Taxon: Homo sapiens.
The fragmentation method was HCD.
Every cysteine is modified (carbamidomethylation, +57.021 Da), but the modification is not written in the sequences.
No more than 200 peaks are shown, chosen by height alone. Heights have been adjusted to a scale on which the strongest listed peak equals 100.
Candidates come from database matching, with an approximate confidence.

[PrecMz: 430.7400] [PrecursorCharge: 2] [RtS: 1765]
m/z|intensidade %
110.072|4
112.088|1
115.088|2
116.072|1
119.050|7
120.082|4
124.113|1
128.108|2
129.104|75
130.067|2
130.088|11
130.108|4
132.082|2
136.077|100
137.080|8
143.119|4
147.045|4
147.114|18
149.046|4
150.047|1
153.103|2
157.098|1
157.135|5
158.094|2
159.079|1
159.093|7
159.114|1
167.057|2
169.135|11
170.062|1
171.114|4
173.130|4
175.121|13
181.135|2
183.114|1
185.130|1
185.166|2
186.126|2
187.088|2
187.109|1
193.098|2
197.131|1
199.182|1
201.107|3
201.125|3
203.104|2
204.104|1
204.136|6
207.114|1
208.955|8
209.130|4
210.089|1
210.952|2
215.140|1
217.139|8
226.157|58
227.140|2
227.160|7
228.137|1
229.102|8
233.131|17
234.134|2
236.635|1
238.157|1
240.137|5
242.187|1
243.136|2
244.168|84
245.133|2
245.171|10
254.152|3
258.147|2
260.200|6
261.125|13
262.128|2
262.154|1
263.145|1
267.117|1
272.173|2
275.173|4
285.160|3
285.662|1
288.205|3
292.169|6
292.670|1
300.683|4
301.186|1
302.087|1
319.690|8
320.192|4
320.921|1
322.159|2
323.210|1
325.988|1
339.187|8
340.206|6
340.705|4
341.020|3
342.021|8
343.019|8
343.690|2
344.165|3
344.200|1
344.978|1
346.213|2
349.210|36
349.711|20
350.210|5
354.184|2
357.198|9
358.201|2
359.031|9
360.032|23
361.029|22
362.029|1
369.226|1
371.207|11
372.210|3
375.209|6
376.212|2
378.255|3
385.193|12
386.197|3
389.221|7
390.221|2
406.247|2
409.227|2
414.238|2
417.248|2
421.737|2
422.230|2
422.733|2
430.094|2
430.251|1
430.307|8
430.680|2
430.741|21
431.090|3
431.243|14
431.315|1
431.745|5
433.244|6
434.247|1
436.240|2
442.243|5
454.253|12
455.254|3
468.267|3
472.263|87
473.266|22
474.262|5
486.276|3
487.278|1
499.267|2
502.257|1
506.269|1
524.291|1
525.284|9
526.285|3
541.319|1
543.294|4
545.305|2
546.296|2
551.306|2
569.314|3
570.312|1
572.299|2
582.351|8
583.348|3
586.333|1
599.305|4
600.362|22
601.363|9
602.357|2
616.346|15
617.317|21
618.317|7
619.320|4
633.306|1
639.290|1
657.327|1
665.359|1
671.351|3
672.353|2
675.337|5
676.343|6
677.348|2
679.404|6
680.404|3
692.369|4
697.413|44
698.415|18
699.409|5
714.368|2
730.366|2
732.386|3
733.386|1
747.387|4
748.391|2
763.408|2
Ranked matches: {"YPKPMPK": "very strong"}
Mods: none
Intensity explained: 64%
Protein: tRNA-uridine aminocarboxypropyltransferase 2 (DTWD2, Q8NBA8)
Protein positions: 275-281
Neutral mass: 859.465 Da
Residues whose order the peaks leave open: none
Peak labels: 129.10 y1-H2O+ | 130.09 y1-NH3+ | 130.11 y1-H2O+ iso1 | 136.08 Imm-Y | 137.08 Imm-Y iso1 | 147.11 y1+ | 201.11 internal-PM-CO | 226.16 y2-H2O+ | 227.14 y2-NH3+ | 227.16 y2-H2O+ iso1 | 229.10 internal-PM | 233.13 a2+ | 234.13 a2+ iso1 | 236.64 y4++ | 244.17 y2+ | 245.17 y2+ iso1 | 261.13 b2+ | 262.13 b2+ iso1 | 292.17 y5-NH3++ | 292.67 y5-NH3++ iso1 | 300.68 y5++ | 301.19 y5++ iso1 | 323.21 internal-PKP | 349.21 y6++ | 349.71 y6++ iso1 | 350.21 y6++ iso2 | 357.20 y3-H2O+ | 358.20 y3-H2O+ iso1 | 371.21 b3-H2O+ | 372.21 b3-H2O+ iso1 | 375.21 y3+ | 376.21 y3+ iso1 | 389.22 b3+ | 390.22 b3+ iso1 | 421.74 parent-H2O++ | 422.23 parent-NH3++ | 422.73 parent-NH3++ iso1 | 430.74 parent++ | 431.24 parent++ iso1 | 431.75 parent++ iso2 | 454.25 y4-H2O+ | 455.25 y4-H2O+ iso1 | 468.27 b4-H2O+ | 472.26 y4+ | 473.27 y4+ iso1 | 486.28 b4+ | 487.28 b4+ iso1 | 551.31 internal-PKPMP | 599.31 b5-H2O+ | 600.36 y5+ | 601.36 y5+ iso1 | 617.32 b5+ | 618.32 b5+ iso1 | 619.32 b5+ iso2 | 697.41 y6+ | 698.42 y6+ iso1 | 714.37 b6+